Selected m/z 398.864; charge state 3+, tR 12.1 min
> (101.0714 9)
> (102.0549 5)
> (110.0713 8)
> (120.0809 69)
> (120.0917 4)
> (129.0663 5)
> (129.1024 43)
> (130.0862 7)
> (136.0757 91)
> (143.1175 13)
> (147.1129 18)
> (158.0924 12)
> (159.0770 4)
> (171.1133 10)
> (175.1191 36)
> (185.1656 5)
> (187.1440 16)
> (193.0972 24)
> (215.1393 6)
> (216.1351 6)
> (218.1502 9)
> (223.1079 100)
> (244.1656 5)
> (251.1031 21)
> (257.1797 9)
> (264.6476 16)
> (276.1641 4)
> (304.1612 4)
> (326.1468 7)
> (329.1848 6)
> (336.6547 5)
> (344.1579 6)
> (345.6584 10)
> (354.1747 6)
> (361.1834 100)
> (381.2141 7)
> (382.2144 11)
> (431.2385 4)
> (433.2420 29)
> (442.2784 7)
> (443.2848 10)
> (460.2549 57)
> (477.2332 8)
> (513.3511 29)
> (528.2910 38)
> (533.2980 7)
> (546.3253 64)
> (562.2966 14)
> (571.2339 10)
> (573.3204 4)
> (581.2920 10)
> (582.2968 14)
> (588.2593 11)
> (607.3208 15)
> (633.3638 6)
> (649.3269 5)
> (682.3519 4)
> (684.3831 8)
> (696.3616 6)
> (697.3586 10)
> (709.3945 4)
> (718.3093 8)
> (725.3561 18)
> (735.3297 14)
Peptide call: SKEDQFVGER, very high, 98%
Mods: none
Formula: C50H79N15O19
Matched intensity: 32%
Bonds covered: 6 of 9
From protein: Uncharacterized protein (Celly_2783, F0RB23)
Taxon: Cellulophaga lytica
Observed mass: 1193.570 Da
Identified fragments:
361.1834  y3+
120.0809  F immonium
460.2549  y4+
175.1191  y1+
607.3208  y5+
735.3297  b6+
158.0924  y1-NH3+
588.2593  b5+
571.2339  b5-NH3+
101.0714  Q immonium
718.3093  b6-NH3+
216.1351  b2+
344.1579  y3-NH3+
102.0549  E immonium
304.1612  y2+

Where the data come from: Organisms in this study: Cellulophaga lytica and Pseudosulfitobacter pseudonitzschiae. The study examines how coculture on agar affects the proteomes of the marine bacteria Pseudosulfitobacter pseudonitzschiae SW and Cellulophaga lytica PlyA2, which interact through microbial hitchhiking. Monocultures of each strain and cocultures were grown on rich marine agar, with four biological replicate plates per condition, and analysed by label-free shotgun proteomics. Sample conditions: material: cells from agar colonies; medium: RMAR agar (1.2% agar). Proteins were cut into peptides with trypsin. Data were collected with HCD fragmentation on Orbitrap Exploris 480.